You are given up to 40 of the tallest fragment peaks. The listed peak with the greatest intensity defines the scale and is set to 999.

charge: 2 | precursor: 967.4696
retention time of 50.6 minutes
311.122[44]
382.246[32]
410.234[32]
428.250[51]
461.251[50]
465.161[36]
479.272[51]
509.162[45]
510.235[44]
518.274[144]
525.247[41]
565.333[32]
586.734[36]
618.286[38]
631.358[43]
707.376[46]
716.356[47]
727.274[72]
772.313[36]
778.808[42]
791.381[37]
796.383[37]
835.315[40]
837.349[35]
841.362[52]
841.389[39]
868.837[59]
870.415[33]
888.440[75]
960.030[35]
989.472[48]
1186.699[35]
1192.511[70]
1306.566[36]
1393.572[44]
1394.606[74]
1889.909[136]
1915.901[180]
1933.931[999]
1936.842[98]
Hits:
1. IGGTVLSNSC(+57.02)GPC(+57.02)IGQWK (confidence 0.99)
Mods: carbamidomethylation on C10 and carbamidomethylation on C13; Molecular formula: C82H132N24O26S2; Calculated monoisotopic mass: 1932.9186 Da; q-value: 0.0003; Measured neutral mass: 1932.925 Da
Fragment ions:
410.23  b5-H2O
428.25  b5
461.25  y3
518.27  y4
631.36  y5
791.38  y6
888.44  y7
989.47  b10
1192.51  y10
1306.57  y11
1933.93  prec

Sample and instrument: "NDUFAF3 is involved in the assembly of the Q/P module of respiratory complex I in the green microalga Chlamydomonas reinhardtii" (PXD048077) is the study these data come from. The sample under study is from Chlamydomonas reinhardtii. Recorded for this sample: material: purified mitochondria; extract: immunoprecipitation eluate. The protease here was trypsin. Data were collected on Q Exactive.